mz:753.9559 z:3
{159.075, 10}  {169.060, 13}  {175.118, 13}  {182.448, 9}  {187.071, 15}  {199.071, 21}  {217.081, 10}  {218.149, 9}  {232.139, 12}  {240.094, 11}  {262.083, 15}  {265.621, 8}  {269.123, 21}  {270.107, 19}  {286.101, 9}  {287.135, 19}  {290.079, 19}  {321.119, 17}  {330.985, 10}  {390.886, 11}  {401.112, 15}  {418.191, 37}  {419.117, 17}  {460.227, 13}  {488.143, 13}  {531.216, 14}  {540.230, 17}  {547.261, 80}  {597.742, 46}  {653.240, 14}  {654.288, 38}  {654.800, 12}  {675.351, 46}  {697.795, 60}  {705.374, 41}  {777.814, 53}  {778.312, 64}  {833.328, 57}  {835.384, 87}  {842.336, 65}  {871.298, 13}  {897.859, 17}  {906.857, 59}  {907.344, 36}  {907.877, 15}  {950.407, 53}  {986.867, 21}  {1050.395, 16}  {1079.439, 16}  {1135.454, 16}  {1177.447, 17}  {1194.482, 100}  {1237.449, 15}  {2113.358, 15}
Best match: EGTC(cam)EEC(cam)SIDEDC(cam)KSNNGR
Confidence: firm, 99%
Chemical formula: C83H134N28O40S3
Bond coverage: 16 of 18
Observed mass: 2258.846 Da
Residues whose order the peaks leave open: E1-G2
Ions assigned:
  1194.48 y10+
  835.38 y7+
  547.26 y5+
  842.34 y14++
  778.31 y13++ iso1
  697.80 y12++
  906.86 y15++
  833.33 y14-H2O++
  950.41 y8+
  777.81 y13++
  675.35 y6+
  597.74 y10++
  654.29 y11++
  418.19 y7++
  986.87 y16++
  290.08 internal C(cam)E
  270.11 b3-H2O+
  897.86 y15-H2O++
  540.23 y9++
  1177.45 y10-NH3+
  1079.44 y9+
  187.07 b2+
  262.08 internal TC(cam)
  531.22 y9-H2O++
  460.23 y4+
  175.12 y1+
  169.06 b2-H2O+
  232.14 y2+
  159.08 a2+
  265.62 y5-NH3++

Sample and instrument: Sample from Homo sapiens. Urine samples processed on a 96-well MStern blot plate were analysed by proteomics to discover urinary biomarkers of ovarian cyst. Conditions of this sample: material: urine; method: MStern blot, Q Exactive, 75 min gradient, DDA. The fragmentation method was HCD.